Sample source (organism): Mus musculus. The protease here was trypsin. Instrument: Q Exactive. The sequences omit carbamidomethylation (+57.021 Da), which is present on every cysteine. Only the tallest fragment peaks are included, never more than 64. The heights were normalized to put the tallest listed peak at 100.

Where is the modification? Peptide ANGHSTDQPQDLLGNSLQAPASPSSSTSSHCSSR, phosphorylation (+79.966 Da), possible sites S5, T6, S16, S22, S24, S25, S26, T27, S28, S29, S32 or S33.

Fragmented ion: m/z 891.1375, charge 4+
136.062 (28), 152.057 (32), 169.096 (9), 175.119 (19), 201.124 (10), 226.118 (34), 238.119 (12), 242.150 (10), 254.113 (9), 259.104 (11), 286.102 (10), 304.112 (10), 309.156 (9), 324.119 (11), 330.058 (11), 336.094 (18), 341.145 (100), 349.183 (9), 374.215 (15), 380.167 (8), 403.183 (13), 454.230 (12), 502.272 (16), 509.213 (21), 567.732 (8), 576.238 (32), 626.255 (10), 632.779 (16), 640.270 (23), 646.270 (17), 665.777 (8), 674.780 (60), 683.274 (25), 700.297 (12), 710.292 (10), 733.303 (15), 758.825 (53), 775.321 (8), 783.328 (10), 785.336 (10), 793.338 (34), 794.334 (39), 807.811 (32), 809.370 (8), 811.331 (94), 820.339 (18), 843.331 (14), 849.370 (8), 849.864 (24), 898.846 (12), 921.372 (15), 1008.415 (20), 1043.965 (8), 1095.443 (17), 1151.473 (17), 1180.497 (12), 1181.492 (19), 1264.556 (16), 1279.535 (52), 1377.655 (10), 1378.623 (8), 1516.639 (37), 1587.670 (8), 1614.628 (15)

S22 carries the modification: ANGHSTDQPQDLLGNSLQAPAS[Phospho]PSSSTSSHCSSR. Compatible with y12++ at 640.270 and y12 at 1279.535: S22. Not compatible: S24. Supporting ion data: y12++ at 640.270, y10 at 1095.443 and y12 at 1279.535. Fit: S22, not S25. Localization to S22 is in line with y12++ at 640.270, y9 at 1008.415 and y12 at 1279.535; localization to S26 is not.

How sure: 0.99
Annotation:
* 169.096 = AP internal
* 175.119 = y1
* 201.124 = SL internal
* 226.118 = QP internal
* 242.150 = LQ internal
* 259.104 = GNS internal
* 286.102 = STD-H2O internal
* 304.112 = STD internal
* 336.094 = PAS[Phospho] internal
* 341.145 = DQP internal
* 349.183 = y3
* 380.167 = b4
* 454.230 = PQDL internal
* 509.213 = y4
* 576.238 = b11++
* 632.779 = b12++
* 640.270 = y12++
* 646.270 = y5
* 674.780 = y13-H3PO4++
* 683.274 = b7
* 710.292 = y14-H3PO4++
* 733.303 = y6
* 758.825 = y15-H3PO4++
* 807.811 = y15++
* 809.370 = b16-H2O++
* 811.331 = b8
* 820.339 = y7
* 843.331 = y16++
* 898.846 = y17-NH3++
* 1008.415 = y9
* 1043.965 = y21-H3PO4++
* 1095.443 = y10
* 1151.473 = b11
* 1264.556 = b12
* 1279.535 = y12
* 1516.639 = y15-H3PO4
* 1587.670 = y16-H3PO4
* 1614.628 = y15